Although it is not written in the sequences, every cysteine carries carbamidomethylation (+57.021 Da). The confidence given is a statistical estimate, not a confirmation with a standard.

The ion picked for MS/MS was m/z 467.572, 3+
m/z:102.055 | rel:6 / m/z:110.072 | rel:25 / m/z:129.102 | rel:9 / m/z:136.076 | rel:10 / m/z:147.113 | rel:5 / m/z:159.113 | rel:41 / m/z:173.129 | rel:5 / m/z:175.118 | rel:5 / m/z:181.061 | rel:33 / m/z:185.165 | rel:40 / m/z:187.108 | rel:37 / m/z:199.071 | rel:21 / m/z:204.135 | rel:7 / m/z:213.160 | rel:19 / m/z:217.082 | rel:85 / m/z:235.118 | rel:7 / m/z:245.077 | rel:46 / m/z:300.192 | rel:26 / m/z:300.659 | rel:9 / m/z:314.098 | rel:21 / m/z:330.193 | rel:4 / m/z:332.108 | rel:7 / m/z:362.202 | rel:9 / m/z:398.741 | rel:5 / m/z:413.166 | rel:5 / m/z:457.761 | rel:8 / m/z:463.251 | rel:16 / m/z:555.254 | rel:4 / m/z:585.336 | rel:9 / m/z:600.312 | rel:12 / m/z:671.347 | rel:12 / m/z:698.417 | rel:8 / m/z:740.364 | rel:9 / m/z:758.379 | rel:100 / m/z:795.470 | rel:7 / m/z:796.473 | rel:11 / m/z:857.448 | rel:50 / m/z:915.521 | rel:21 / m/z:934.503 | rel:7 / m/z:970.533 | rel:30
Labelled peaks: y1 +K at 147.113, y2 +G at 204.135, y4 +SA at 362.202, y5 +T at 463.251, y6 +H at 600.312, y6++ at 300.659, y7 +A at 671.347, y8 +S at 758.379, y9 +V at 857.448, y10 +L at 970.533, b2 +DE at 245.077, b3 +S at 332.108, y1-H2O at 129.102, y2-NH3 at 187.108, y8-H2O at 740.364, b3-H2O at 314.098, b4-H2O at 413.166, a2 at 217.082, int VL-CO at 185.165, int VL at 213.160, int SVL at 300.192, immonium E at 102.055, immonium H at 110.072
Best hit: DESVLVSAHTSAGK
Probability: 99%
Close rivals: none
Modified residues: none
Formula: C58H97N17O23
Theoretical neutral mass: 1399.6943 Da
Share of listed intensity explained: 74%
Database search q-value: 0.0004
Stretches of unproven order: D1-E2, S11-A12

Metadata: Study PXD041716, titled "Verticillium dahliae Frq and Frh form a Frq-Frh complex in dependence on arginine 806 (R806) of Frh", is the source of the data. The origin of the sample is Verticillium dahliae JR2. The sample: strain: JR2; material: mycelium; medium: simulated xylem medium; time: 2 days; extract: GFP pull-down eluate. Protease for the digest: trypsin. MS/MS acquired on Q Exactive HF. Fragment m/z values are singly charged equivalents where a charge could be assigned, and as recorded otherwise.